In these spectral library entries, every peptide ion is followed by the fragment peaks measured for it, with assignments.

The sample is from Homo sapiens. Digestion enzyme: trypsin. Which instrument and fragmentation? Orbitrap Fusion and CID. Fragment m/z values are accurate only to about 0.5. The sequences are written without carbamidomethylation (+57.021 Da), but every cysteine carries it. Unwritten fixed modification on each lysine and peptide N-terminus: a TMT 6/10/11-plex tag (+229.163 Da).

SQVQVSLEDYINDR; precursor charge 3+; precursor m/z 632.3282
(336.98 143)
(376.31 204)
(386.40 338)
(388.19 131)
(404.25 369) [y_3]
(420.89 596)
(423.85 210)
(429.89 259)
(437.82 208)
(445.25 222) [b_2]
(463.13 102) [y_7++]
(477.43 999) [b_7-H2O++]
(486.45 230) [b_7++]
(489.52 237)
(517.25 333) [y_4]
(519.32 117) [y_8++]
(544.29 219) [b_3]
(551.12 390) [b_8++]
(554.07 146)
(562.96 216) [y_9++]
(567.84 152)
(576.19 115)
(579.20 166)
(590.19 227)
(591.13 186)
(596.63 312)
(602.37 240)
(603.44 121)
(605.59 173)
(608.44 278) [b_9++]
(610.52 262)
(611.41 199)
(612.29 180)
(614.32 117)
(616.64 120)
(617.55 129)
(620.63 600)
(623.36 200)
(647.77 176)
(654.18 200)
(672.32 391) [b_4]
(680.33 264) [y_5]
(690.12 618) [b_10++]
(704.43 140)
(717.83 87)
(746.54 559) [b_11++]
(760.73 97)
(762.35 115)
(771.37 420) [b_5]
(772.46 97) [b_5 isotope]
(789.96 88) [y_13++]
(795.24 433) [y_6]
(796.30 105) [y_6 isotope]
(840.47 255) [b_6-H2O]
(858.29 156)
(869.45 220)
(870.35 134)
(871.32 101)
(874.31 166)
(924.19 569)
(925.23 180)
(1022.55 205)
(1037.25 90)
(1124.24 97)
Match confidence: confident, 99%

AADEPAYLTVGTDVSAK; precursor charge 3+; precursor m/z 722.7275
(376.40 380) [y_1]
(377.33 50) [y_1 isotope]
(444.91 61)
(447.40 423) [y_2]
(448.44 50) [y_2 isotope]
(460.36 40)
(474.47 126) [b_7++]
(494.44 38)
(505.45 51)
(511.37 75)
(516.39 47) [y_3-H2O]
(531.02 87) [b_8++]
(534.50 470) [y_3]
(535.77 64)
(572.55 401) [b_9-H2O++]
(575.99 56)
(581.49 171) [b_9++]
(616.11 95)
(622.19 999) [b_10-H2O++]
(631.01 190) [b_10++]
(632.36 58)
(633.40 230) [y_4]
(634.71 47)
(659.54 228) [b_11++]
(672.08 38)
(681.85 134)
(686.76 136)
(687.76 76)
(690.61 93)
(696.01 232)
(698.60 40)
(701.55 248)
(704.67 68)
(705.79 46)
(706.60 39)
(708.27 40)
(709.78 124) [b_12++]
(710.84 323)
(713.69 59)
(748.44 99) [y_5]
(758.36 172) [b_13-H2O++]
(767.50 221)
(781.91 109)
(784.62 181) [b_6]
(808.10 138) [b_14-H2O++]
(817.19 862) [b_14++]
(831.13 45)
(849.34 75)
(851.53 150) [b_15-H2O++]
(860.65 720) [b_15++]
(887.01 501) [b_16-H2O++]
(888.36 215)
(889.63 60)
(895.46 60)
(896.19 54) [b_16++]
(906.58 243) [y_7]
(947.25 105)
(1005.26 42)
(1060.20 128)
(1061.21 47)
(1143.33 39)
(1161.31 73)
(1260.39 90)
(1261.42 51)
Match confidence: confident, 99%

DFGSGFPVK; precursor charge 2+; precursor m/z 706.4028
(230.21 60)
(345.17 80) [b_1]
(376.30 238) [y_1]
(377.32 89)
(460.47 223)
(491.34 42)
(492.34 72) [b_2]
(501.96 103)
(510.06 183)
(515.93 56)
(541.53 76)
(549.19 46) [b_3]
(572.41 369) [y_3]
(573.60 98) [y_3 isotope]
(588.33 317)
(589.46 65)
(615.20 43)
(621.25 265)
(636.30 51) [b_4]
(638.31 42)
(653.05 84)
(658.10 67)
(659.30 72)
(670.57 147)
(673.00 56)
(674.41 86)
(675.39 70)
(676.43 63)
(679.82 138)
(682.12 108)
(683.40 46)
(684.59 130)
(685.85 225)
(688.43 151)
(690.42 154)
(691.72 176)
(693.27 168) [b_5]
(694.21 43) [b_5 isotope]
(695.01 97)
(697.46 220) [precursor-H2O++]
(735.23 59)
(739.98 59)
(745.94 999)
(776.31 65) [y_5]
(812.24 100)
(830.29 46)
(840.24 223) [b_6]
(841.40 50) [b_6 isotope]
(857.50 66)
(863.19 57)
(920.50 96) [y_7]
(931.04 67)
(954.18 64)
(955.22 56)
(1036.21 89)
(1067.33 85) [y_8]
(1081.25 130)
(1082.25 64)
(1118.55 41)
(1253.49 49)
(1254.46 91)
(1255.37 67)
(1256.45 80)
(1257.39 81)
Match confidence: confident, 99%

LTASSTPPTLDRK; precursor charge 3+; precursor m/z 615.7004
(230.32 185)
(266.82 243) [y_2++]
(315.44 74)
(343.39 108) [b_1]
(376.39 107) [y_1]
(377.76 52)
(444.41 67)
(471.60 47)
(515.49 97) [b_3]
(520.11 276)
(524.24 43)
(528.76 384) [y_7++]
(532.44 66) [y_2]
(555.53 39)
(560.34 41)
(569.45 67)
(570.57 37)
(572.46 67)
(578.76 40) [y_8++]
(580.20 100)
(583.87 89)
(585.19 79)
(586.56 43)
(589.76 999)
(593.94 62)
(595.19 99)
(596.33 56)
(598.08 61)
(599.82 73) [b_10++]
(601.23 505)
(602.59 67)
(604.08 103)
(606.55 110)
(630.64 53)
(666.08 136) [y_10++]
(671.36 53) [b_5-H2O]
(689.27 93) [b_5]
(701.57 175) [y_11++]
(730.28 56)
(735.63 89) [b_12++]
(743.03 64)
(744.63 245)
(746.41 42)
(752.07 473) [y_12++]
(762.47 39)
(772.45 138) [b_6-H2O]
(789.31 46)
(790.34 192) [b_6]
(791.41 60) [b_6 isotope]
(799.17 42)
(808.59 207)
(822.13 60)
(832.54 50)
(835.02 68)
(835.86 74)
(836.96 79)
(844.28 849)
(845.93 538)
(941.28 48)
(958.31 44)
(1055.35 101)
(1056.49 44)
(1313.53 76)
(1314.65 46)
Match confidence: confident, 99%